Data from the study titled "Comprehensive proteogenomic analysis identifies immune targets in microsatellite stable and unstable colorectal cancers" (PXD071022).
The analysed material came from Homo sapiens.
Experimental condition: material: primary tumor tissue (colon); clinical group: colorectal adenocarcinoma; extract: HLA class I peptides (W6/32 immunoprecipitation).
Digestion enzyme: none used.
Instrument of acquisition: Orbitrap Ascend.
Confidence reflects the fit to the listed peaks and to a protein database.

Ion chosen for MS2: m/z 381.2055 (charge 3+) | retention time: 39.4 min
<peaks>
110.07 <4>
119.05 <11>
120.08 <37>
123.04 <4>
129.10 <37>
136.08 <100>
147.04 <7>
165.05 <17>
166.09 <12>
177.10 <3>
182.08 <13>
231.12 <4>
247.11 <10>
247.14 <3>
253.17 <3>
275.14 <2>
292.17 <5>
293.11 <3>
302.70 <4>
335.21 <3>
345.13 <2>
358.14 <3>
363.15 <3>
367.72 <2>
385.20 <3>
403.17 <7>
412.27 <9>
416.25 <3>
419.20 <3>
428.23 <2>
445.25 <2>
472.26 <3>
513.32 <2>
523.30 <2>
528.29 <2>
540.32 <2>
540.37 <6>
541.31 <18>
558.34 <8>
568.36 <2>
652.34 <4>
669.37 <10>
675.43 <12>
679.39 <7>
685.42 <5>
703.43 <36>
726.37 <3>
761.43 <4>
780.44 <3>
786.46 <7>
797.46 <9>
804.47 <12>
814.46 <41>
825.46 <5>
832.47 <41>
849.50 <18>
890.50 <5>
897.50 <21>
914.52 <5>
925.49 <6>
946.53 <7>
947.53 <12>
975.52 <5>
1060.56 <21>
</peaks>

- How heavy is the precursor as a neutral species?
  1140.595 Da, which is the difference m/z − 1.00728 multiplied by 3.

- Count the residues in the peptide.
  It contains 9 residues.

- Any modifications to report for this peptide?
  No, nothing to report.

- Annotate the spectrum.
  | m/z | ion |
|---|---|
| 182.08 | y1 |
| 292.17 | b2 |
| 703.43 | b6 |
| 832.47 | b7 |
| 293.11 | y2-NH3 |
| 275.14 | b2-NH3 |
| 685.42 | b6-H2O |
| 814.46 | b7-H2O |
| 472.26 | b8-NH3^2+ |
| 675.43 | a6 |
| 804.47 | a7 |
| 412.27 | int. LRAA |
| 428.23 | int. RAAE |
| 136.08 | imm(Y) |

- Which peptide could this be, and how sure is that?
    YKLRAAEQY 99%

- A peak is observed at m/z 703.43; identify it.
  The ion at m/z 703.43 is b6, corresponding to the first 6 residues (YKLRAA), charge 1+.